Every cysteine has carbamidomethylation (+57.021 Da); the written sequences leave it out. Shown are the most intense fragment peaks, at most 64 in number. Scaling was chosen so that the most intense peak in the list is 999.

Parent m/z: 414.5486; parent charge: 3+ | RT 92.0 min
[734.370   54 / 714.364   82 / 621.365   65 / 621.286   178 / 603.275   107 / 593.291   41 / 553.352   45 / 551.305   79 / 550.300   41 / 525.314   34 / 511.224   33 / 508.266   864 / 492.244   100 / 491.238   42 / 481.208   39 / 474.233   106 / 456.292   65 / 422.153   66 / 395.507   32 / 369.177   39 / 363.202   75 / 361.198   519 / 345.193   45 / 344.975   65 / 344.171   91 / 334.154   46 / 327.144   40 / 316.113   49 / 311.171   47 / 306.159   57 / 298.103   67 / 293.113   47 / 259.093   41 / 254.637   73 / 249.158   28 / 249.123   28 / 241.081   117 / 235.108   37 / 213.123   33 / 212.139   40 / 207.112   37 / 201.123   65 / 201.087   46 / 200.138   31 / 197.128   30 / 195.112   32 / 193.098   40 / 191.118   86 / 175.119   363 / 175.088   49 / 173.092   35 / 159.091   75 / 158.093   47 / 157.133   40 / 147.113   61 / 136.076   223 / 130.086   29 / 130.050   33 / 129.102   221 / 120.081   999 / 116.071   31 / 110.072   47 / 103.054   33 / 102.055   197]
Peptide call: KAYEELFWR [confident]
PTMs: none
Matched intensity: 72%
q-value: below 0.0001
Source protein: Inactive ubiquitin thioesterase OTULINL (Otulinl, Q3TVP5)
Position in protein: 113-121
Species: Mus musculus
Fragment annotation:
[734.370   54 "b6" / 714.364   82 "n/a" / 621.365   65 "n/a" / 621.286   178 "b5" / 603.275   107 "b5-H2O" / 593.291   41 "a5" / 553.352   45 "n/a" / 551.305   79 "n/a" / 550.300   41 "n/a" / 525.314   34 "n/a" / 511.224   33 "n/a" / 508.266   864 "y3" / 492.244   100 "b4" / 491.238   42 "y3-NH3" / 481.208   39 "n/a" / 474.233   106 "b4-H2O" / 456.292   65 "n/a" / 422.153   66 "int YEE" / 395.507   32 "n/a" / 369.177   39 "n/a" / 363.202   75 "b3" / 361.198   519 "y2" / 345.193   45 "b3-H2O" / 344.975   65 "n/a" / 344.171   91 "y2-NH3" / 334.154   46 "int FW" / 327.144   40 "n/a" / 316.113   49 "n/a" / 311.171   47 "n/a" / 306.159   57 "int FW-CO" / 298.103   67 "n/a" / 293.113   47 "int YE" / 259.093   41 "int EE" / 254.637   73 "y3++" / 249.158   28 "n/a" / 249.123   28 "n/a" / 241.081   117 "int EE-H2O" / 235.108   37 "int AY" / 213.123   33 "n/a" / 212.139   40 "n/a" / 207.112   37 "int AY-CO" / 201.123   65 "n/a" / 201.087   46 "n/a" / 200.138   31 "b2" / 197.128   30 "n/a" / 195.112   32 "n/a" / 193.098   40 "n/a" / 191.118   86 "n/a" / 175.119   363 "y1" / 175.088   49 "n/a" / 173.092   35 "n/a" / 159.091   75 "Imm-W" / 158.093   47 "y1-NH3" / 157.133   40 "n/a" / 147.113   61 "n/a" / 136.076   223 "Imm-Y" / 130.086   29 "n/a" / 130.050   33 "n/a" / 129.102   221 "n/a" / 120.081   999 "Imm-F" / 116.071   31 "n/a" / 110.072   47 "n/a" / 103.054   33 "n/a" / 102.055   197 "Imm-E"]

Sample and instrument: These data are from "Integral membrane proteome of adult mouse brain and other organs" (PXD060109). The sample comes from Mus musculus. Conditions of this sample: genotype: wild type; material: spleen; extract: integral membrane fraction (carbonate-extracted); time: adult. The peptides result from digestion with trypsin.